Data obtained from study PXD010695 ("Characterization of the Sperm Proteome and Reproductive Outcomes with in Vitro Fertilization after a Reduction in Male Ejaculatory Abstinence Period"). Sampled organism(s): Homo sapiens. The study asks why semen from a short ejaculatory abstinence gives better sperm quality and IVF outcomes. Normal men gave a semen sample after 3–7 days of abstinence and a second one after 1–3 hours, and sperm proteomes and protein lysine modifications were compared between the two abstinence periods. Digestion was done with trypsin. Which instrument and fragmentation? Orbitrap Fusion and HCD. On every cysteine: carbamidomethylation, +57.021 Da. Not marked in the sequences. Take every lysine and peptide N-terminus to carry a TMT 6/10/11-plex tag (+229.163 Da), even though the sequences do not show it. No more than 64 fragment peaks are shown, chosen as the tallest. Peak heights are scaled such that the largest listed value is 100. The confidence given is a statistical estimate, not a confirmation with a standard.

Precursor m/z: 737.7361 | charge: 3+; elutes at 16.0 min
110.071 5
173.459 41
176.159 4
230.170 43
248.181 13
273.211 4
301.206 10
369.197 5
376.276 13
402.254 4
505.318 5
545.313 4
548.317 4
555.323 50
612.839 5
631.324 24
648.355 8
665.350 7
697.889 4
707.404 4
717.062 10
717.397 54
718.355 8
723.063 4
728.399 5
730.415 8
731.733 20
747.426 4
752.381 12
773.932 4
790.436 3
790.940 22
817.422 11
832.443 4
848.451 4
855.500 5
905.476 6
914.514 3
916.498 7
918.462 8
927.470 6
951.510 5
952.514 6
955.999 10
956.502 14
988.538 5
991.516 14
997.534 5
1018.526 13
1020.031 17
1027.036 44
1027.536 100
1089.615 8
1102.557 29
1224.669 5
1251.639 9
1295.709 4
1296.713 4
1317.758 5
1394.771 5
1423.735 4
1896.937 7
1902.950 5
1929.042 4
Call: ATNDSVVADKSCEK
Estimated confidence: 99%
Alternative assignments: none
Mods: only the fixed ones | Formula: C84[13C]12H162N21[15N]3O32S | Mass error: +2.0 ppm | Share of listed intensity explained: 46% | Cleavages seen: 13 of 13 | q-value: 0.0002 | Organism: Homo sapiens | Observed mass: 2210.186 Da
Annotated peaks:
110.071 5 ?
173.459 41 ?
176.159 4 ?
230.170 43 tag ion
248.181 13 ?
273.211 4 a1
301.206 10 b1
369.197 5 ?
376.276 13 y1
402.254 4 b2
505.318 5 y2
545.313 4 ?
548.317 4 ?
555.323 50 y5²⁺
612.839 5 y6²⁺
631.324 24 b4
648.355 8 y7²⁺
665.350 7 y3
697.889 4 y8²⁺
707.404 4 ?
717.062 10 ?
717.397 54 ?
718.355 8 b5
723.063 4 ?
728.399 5 ?
730.415 8 b10²⁺
731.733 20 precursor-H2O³⁺
747.426 4 y9²⁺
752.381 12 y4
773.932 4 b11²⁺
790.436 3 ?
790.940 22 y10²⁺
817.422 11 b6
832.443 4 ?
848.451 4 y11²⁺
855.500 5 ?
905.476 6 y12²⁺
914.514 3 ?
916.498 7 b7
918.462 8 b13²⁺
927.470 6 ?
951.510 5 ?
952.514 6 ?
955.999 10 y13²⁺
956.502 14 y13²⁺ iso1
988.538 5 ?
991.516 14 ?
997.534 5 ?
1018.526 13 ?
1020.031 17 ?
1027.036 44 ?
1027.536 100 ?
1089.615 8 ?
1102.557 29 b9
1224.669 5 y6
1251.639 9 ?
1295.709 4 y7
1296.713 4 y7 iso1
1317.758 5 ?
1394.771 5 y8
1423.735 4 ?
1896.937 7 ?
1902.950 5 ?
1929.042 4 ?